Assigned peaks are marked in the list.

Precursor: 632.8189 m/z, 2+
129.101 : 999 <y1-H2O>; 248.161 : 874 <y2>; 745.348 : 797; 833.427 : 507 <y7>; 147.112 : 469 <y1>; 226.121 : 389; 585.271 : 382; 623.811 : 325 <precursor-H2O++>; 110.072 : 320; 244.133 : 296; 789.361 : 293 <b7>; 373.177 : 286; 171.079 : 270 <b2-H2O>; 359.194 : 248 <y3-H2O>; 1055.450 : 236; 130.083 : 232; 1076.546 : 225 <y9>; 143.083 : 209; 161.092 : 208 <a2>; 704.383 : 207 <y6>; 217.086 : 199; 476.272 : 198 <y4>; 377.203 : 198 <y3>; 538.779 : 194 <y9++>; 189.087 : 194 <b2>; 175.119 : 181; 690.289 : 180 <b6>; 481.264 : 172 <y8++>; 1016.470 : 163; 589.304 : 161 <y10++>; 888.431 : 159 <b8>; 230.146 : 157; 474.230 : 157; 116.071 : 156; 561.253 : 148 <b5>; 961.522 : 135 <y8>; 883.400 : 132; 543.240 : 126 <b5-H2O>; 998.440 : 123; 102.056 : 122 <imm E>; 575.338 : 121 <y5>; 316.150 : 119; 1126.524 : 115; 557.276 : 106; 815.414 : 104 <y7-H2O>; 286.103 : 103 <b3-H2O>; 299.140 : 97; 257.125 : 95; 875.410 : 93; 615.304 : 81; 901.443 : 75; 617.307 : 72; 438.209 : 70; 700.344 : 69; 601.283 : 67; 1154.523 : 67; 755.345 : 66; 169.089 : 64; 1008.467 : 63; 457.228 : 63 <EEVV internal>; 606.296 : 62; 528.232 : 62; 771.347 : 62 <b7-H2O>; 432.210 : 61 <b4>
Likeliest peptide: STDKEEVVETK
Assignment confidence: 99%
Formula: C52H89N13O23
Precursor mass error: +3.0 ppm
Intensity explained: 55%
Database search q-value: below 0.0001
From protein: Caldesmon (CALD1, P12957)
Neutral mass: 1263.623 Da
Residues the ladder does not order: none

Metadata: This sample is of Gallus gallus origin. Conditions of this sample: strain: specific-pathogen-free White Leghorn; material: spleen; time: 4 days post-infection. Proteins were subjected to digestion with trypsin. Tandem mass spectra were obtained on Q Exactive.